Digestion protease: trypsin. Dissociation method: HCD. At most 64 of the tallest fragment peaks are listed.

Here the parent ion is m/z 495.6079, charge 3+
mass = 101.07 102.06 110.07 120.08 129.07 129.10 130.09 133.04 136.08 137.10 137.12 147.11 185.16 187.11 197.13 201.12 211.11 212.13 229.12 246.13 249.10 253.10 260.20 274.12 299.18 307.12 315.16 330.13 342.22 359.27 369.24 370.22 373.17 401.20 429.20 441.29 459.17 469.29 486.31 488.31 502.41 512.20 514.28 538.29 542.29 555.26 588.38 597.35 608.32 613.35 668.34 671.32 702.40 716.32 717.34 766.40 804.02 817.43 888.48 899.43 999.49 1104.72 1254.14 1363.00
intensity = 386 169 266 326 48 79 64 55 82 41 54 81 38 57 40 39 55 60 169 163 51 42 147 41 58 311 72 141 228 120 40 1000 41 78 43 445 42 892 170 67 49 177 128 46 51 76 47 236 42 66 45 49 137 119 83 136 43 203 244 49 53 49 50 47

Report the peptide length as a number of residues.
Its length is 14 residues.

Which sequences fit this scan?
{"RAAAVQADDVEVLK": "confident"}

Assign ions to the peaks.
370.22 is b4, 469.29 is b5, 441.29 is a5, 101.07 is imm Q, 888.48 is y8, 597.35 is b6, 342.22 is a4, 817.43 is y7, 102.06 is imm E, 229.12 is VE internal, 260.20 is y2, 330.13 is DDV internal, 702.40 is y6, 359.27 is y3, 147.11 is y1, 129.10 is y1-H2O, 555.26 is b11-NH3++, 488.31 is y4, 130.09 is y1-NH3, 299.18 is b3, 211.11 is VE-H2O internal, 459.17 is DDVE internal, 201.12 is VE-CO internal

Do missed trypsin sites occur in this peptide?
Missed cleavages: 1; C-terminal to R1.

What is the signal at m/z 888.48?
Peak at m/z 888.48, assigned y8: the last 8 residues (ADDVEVLK), charge 1+.

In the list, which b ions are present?
b3, b4, b5 and b6.

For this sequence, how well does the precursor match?
The calculated m/z equals 495.6071; accordingly, the error equals +1.6 ppm.